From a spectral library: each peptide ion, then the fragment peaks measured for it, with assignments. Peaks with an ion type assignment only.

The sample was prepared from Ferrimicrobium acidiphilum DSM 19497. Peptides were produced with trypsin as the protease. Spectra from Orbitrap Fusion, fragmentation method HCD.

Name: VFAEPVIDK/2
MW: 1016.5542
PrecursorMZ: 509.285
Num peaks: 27
102.055 2 imm E
120.081 48 imm F
129.102 3 y1-H2O
130.086 2 y1-NH3
147.113 3 y1
169.134 5 internal PV-CO
173.092 4 internal AE-CO
191.117 3 internal FA-CO
197.129 11 internal PV
201.087 3 internal AE
219.112 7 internal FA
219.149 78 a2
247.145 28 b2
262.141 10 y2
298.142 3 internal AEP
310.215 4 internal PVI
318.183 6 b3
348.156 4 internal FAE
375.224 16 y3
397.209 10 internal AEPV
425.240 15 internal PVID
553.336 6 y5-H2O
571.346 69 y5
682.379 14 y6-H2O
700.389 15 y6
771.425 100 y7
918.493 34 y8
How sure: confident

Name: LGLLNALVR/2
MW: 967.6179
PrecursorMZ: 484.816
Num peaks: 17
143.117 7 a2
171.112 14 b2
175.118 12 y1
199.179 10 internal LL-CO
227.175 4 internal LL
274.186 7 y2
284.196 23 b3
299.171 4 internal LNA
387.272 12 y3
458.309 19 y4
555.329 6 y5-NH3
572.352 100 y5
668.416 4 y6-NH3
685.437 89 y6
798.523 21 y7
838.520 5 y8-NH3
855.544 81 y8
How sure: confident

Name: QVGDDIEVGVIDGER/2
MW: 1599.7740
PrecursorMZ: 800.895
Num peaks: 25
200.139 18 a2
211.107 5 b2-NH3
228.134 12 b2
288.082 9 internal GDD
361.182 17 y3
383.155 7 b4-NH3
476.209 10 y4
497.202 10 b5-H2O
498.184 26 b5-NH3
589.294 18 y5
611.269 14 b6-NH3
688.356 4 y6
739.323 3 b7-H2O
740.311 12 b7-NH3
745.385 69 y7
757.342 5 b7
791.890 100 prec-H2O²⁺
844.452 38 y8
856.399 5 b8
955.480 5 y9-H2O
973.496 58 y9
1086.583 23 y10
1201.611 12 y11
1316.632 6 y12
1373.654 71 y13
How sure: confident